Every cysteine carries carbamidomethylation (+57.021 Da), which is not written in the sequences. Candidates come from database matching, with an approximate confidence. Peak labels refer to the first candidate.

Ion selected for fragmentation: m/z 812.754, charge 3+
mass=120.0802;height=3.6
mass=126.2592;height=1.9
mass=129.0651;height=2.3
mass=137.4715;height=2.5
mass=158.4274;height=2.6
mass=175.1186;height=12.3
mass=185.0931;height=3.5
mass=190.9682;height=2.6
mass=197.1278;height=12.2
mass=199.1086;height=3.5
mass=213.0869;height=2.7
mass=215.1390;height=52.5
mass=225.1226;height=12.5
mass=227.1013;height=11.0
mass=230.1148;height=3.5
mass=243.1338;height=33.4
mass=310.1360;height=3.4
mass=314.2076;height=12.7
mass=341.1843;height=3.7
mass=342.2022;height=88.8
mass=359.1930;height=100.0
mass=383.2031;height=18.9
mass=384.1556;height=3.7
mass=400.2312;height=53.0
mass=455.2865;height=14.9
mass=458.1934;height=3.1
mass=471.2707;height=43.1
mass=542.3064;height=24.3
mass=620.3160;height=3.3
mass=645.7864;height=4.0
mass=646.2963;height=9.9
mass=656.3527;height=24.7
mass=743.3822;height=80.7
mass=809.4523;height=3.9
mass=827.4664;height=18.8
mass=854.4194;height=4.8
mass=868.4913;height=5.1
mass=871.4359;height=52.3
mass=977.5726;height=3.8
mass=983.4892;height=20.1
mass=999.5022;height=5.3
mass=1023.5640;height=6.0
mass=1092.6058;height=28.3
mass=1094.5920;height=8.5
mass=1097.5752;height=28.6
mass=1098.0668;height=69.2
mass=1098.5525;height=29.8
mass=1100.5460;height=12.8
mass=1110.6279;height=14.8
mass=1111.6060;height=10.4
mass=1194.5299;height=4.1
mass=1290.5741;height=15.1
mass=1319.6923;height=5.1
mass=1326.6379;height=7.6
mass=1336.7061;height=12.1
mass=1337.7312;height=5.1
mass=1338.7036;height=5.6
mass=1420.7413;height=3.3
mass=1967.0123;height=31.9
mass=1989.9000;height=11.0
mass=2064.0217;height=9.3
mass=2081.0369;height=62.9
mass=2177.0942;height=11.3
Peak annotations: 175.12 is y1 +R | 400.23 is y3 +PQ | 471.27 is y4 +A | 542.31 is y5 +A | 656.35 is y6 +N | 743.38 is y7 +S | 871.44 is y8 +Q | 999.50 is y9 +Q | 1100.55 is y10 +T | 1326.64 is y12 +PE | 2081.04 is y19 | 1097.58 is y20²⁺ +L | 243.13 is b2 +EI | 827.47 is b7 | 1023.56 is b9 +PV | 1110.63 is b10 +S | 1336.71 is b12 +PE | 983.49 is b18²⁺ | 383.20 is y3-NH3 | 854.42 is y8-NH3 | 2064.02 is y19-NH3 | 2177.09 is y20-NH3 | 225.12 is b2-H2O | 809.45 is b7-H2O | 1092.61 is b10-H2O | 1319.69 is b12-NH3 | 1420.74 is b13-NH3 | 215.14 is a2 | 185.09 is internal-SP | 197.13 is internal-PV | 199.11 is internal-PE-CO | 227.10 is internal-PE | 230.11 is internal-TQ | 342.20 is internal-ILD
Candidate peptides:
1. EILDSLRPVSPETQQSNAAPQR (confident)
PTMs: none; Elemental formula: C102H170N32O37; Theoretical neutral mass: 2435.2405 Da; Intensity explained: 68%; Bond coverage: 14 of 21; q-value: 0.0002; Source protein: Oxidation resistance protein 1 (LOC113507684, A0A7E5X1X4); Position in protein: 343-364; Species: Trichoplusia ni; Measured neutral mass: 2435.240 Da

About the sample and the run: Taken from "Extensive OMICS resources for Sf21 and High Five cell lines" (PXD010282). The study's record names Spodoptera frugiperda and Trichoplusia ni. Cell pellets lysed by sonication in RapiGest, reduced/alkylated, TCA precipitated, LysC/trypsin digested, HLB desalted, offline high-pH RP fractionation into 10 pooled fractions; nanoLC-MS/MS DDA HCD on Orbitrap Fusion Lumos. Conditions of this sample: strain: High Five; material: cells; extract: tryptic peptides, high pH reversed-phase prefractionated; method: MaxQuant Andromeda peak list, HCD FTMS. The sample was digested using trypsin. Fragments with a clear isotope pattern were recalculated as singly charged ions.